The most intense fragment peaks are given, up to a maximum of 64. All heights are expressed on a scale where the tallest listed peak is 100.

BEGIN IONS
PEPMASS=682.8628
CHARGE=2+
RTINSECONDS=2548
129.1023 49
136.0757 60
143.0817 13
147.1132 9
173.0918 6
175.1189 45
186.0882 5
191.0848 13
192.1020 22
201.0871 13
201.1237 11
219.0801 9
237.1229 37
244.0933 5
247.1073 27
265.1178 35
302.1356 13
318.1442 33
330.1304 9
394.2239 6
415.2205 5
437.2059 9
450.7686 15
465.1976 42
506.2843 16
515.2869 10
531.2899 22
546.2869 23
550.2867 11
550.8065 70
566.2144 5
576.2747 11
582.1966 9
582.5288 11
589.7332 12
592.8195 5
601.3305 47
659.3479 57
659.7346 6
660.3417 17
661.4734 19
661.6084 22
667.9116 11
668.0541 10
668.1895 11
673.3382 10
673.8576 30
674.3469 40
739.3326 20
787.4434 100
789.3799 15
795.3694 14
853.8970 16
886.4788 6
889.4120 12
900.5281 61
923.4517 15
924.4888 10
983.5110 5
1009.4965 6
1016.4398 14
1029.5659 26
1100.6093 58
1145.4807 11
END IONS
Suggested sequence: YTAEIKQNLER
Certainty: 99%
Chemical formula: C59H97N17O20 | Calculated monoisotopic mass: 1363.7096 Da | Intensity explained: 65% | Bond coverage: 8 of 10 | From protein: Pre-mRNA-splicing factor SYF2 (SYF2, O95926) | Position in protein: 229-239 | Species: Homo sapiens | Order taken from the database: N8-E10
Assignments: 136.08: immonium Y, 173.09: int. TA, 175.12: y1, 201.09: int. AE, 237.12: a2, 247.11: b2-H2O, 265.12: b2, 302.14: int. TAE, 318.14: b3-H2O, 394.22: y6++, 415.22: int. TAEI, 437.21: a4, 450.77: y7++, 465.20: b4, 506.28: y8-H2O++, 515.29: y8++, 531.29: y4, 550.81: y9++, 592.82: y10-NH3++, 601.33: y10++, 659.35: y5, 673.86: precursor-H2O++, 674.35: precursor-NH3++, 787.44: y6, 900.53: y7, 1029.57: y8, 1100.61: y9

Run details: Taxonomy: Homo sapiens. For digestion, trypsin was used. The experiment used HCD for fragmentation.